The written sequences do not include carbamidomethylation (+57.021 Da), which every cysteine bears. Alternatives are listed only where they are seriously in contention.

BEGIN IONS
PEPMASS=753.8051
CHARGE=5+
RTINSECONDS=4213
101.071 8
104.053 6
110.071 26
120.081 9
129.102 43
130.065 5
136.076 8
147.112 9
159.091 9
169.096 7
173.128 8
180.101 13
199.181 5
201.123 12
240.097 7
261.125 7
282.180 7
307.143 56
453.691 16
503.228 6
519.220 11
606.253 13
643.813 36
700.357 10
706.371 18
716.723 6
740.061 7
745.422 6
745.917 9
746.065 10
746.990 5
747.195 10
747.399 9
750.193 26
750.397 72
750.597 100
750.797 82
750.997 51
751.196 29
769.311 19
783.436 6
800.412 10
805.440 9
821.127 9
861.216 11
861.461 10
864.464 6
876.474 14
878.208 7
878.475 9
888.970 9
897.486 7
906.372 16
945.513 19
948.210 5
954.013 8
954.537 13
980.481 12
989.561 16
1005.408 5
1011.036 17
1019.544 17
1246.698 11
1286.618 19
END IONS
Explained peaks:
147.11 → y_1 +K
307.14 → y_2 +C
519.22 → y_4 +PD
606.25 → y_5 +S
769.31 → y_6 +Y
906.37 → y_7 +H
453.69 → y_7^2
503.23 → y_8^2 +V
1286.62 → y_11 +PAI
643.81 → y_11^2
700.36 → y_12^2 +I
800.41 → y_14^2 +SI
864.46 → y_15^2 +K
897.49 → b_16^2
954.01 → b_17^2 +I
1019.54 → b_18^2 +M
129.10 → y_1-18
240.10 → b_2-17
888.97 → b_16-17^2
945.51 → b_17-17^2
1011.04 → b_18-17^2
101.07 → a_1
750.19 → parent-18^5
750.40 → parent-17^5
169.10 → internal-PA
173.13 → internal-SI-28
201.12 → internal-SI
282.18 → internal-IPA
104.05 → immonium M
110.07 → immonium H
136.08 → immonium Y
750.60 → parent-17^5+i
750.80 → parent-17^5+2i
751.00 → parent-17^5+3i
Match: QQEGETRLALVQRNVAIMKSIIPAIVHYSPDCK
Confidence: 0.90
Mods: only the fixed ones | Formula: C164H274N48O49S2 | Monoisotopic mass: 3763.9866 Da | Intensity explained: 72% | Protein's organism: Homo sapiens | Precursor neutral mass: 3763.989 Da

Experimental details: The sample originates from Homo sapiens. Sample details: material: ejaculated spermatozoa. Digested with trypsin. The spectra were recorded with HCD fragmentation.